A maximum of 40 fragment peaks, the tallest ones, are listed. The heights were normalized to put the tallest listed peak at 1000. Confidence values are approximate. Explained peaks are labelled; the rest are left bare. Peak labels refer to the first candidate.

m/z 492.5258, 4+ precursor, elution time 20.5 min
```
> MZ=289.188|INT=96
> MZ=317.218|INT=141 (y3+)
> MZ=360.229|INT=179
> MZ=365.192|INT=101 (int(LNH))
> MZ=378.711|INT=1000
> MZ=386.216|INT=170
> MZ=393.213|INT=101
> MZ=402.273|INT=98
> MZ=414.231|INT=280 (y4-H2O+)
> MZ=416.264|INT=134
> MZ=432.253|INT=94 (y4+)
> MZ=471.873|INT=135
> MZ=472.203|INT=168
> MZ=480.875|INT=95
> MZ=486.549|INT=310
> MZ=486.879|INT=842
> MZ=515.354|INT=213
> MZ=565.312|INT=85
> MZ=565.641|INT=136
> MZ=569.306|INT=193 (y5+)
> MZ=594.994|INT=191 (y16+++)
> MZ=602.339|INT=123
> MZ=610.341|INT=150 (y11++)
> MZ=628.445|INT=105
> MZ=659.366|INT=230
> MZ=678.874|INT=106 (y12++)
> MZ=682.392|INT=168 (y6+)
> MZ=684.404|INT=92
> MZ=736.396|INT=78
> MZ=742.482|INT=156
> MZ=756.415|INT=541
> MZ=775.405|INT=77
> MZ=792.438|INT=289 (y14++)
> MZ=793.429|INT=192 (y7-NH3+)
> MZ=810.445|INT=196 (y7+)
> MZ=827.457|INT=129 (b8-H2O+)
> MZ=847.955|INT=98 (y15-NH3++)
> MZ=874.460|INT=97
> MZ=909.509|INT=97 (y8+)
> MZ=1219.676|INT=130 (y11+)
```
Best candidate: LAAQLNHPNVVQIHDLGK [99%]
Modifications: none; Intensity explained: 33%; Cleavages seen: 10 of 17; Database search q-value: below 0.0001; Precursor neutral mass: 1966.074 Da

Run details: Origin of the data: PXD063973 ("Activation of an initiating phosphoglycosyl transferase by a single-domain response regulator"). The analysed material came from Myxococcus xanthus DK 1622. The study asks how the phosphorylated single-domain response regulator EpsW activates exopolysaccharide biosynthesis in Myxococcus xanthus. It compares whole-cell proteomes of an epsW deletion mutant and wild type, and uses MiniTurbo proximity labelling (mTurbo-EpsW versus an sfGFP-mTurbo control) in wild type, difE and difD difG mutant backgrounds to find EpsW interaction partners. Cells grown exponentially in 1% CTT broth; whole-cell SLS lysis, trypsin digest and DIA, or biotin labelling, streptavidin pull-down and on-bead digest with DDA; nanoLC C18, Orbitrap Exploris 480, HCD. Sample details: strain: DK1622 background; material: cells. The peptides come from proteins digested with trypsin. Mass spectrometer: Orbitrap Exploris 480. Fragmentation method: HCD.